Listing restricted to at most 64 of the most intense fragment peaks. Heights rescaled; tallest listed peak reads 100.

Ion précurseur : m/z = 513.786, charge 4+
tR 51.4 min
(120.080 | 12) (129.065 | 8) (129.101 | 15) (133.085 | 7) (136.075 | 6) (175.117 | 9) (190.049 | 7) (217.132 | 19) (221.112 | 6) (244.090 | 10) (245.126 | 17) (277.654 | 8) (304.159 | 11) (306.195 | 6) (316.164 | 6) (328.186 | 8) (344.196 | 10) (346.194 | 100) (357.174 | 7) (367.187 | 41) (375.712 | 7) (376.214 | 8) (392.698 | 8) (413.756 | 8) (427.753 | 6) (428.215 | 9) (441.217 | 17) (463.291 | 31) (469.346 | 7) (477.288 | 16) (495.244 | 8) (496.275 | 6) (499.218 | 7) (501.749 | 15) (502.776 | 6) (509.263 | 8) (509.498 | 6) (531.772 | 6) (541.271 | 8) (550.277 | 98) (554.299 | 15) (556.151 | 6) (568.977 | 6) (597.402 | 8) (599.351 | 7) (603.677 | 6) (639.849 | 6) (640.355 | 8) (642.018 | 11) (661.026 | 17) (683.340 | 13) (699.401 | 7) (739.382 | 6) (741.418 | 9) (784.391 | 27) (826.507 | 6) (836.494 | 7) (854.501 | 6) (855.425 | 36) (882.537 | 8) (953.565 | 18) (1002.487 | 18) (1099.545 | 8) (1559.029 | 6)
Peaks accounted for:
y1 +R 175.117
y2 +E 304.159
y3 +H 441.217
y3^2 221.112
y4 +L 554.299
y4^2 277.654
y5 +E 683.340
y6 +T 784.391
y6^2 392.698
y7 +A 855.425
y7^2 428.215
y8 +F 1002.487
y8^2 501.749
y9 +P 1099.545
y9^2 550.277
y9^3 367.187
y15^3 603.677
y16^3 +D 642.018
y17^3 +G 661.026
b2 +AG 129.065
b3 +D 244.090
b4 +L 357.174
b7 +QKK 741.418
b8 +L 854.501
b8^2 427.753
b9 +V 953.565
b9^2 477.288
b11^2 +PF 599.351
y9-18^2 541.271
b8-18 836.494
a8 826.507
internal PF-28 217.132
internal PF 245.126
internal PFA 316.164
internal VPF 344.196
internal KKLV 469.346
immonium F 120.080
Best hit: AGDLQKKLVPFATELHER (confidence 99%)
Mods: none
Molecular formula: C92H150N26O27
Calculated mass: 2051.1164 Da
Bonds covered: 15 of 17
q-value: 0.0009
Protein match: Apolipoprotein A-IV (APOA4, P06727)
Organism: Homo sapiens
Order taken from the database: Q5-K7

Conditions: The sample under study is from Homo sapiens. Sample details: material: tumor tissue; clinical group: clear cell renal cell carcinoma; extract: HLA class II peptides (Tü39 and L243 immunoprecipitation). Protease: none. Spectra from LTQ Orbitrap, fragmentation method HCD.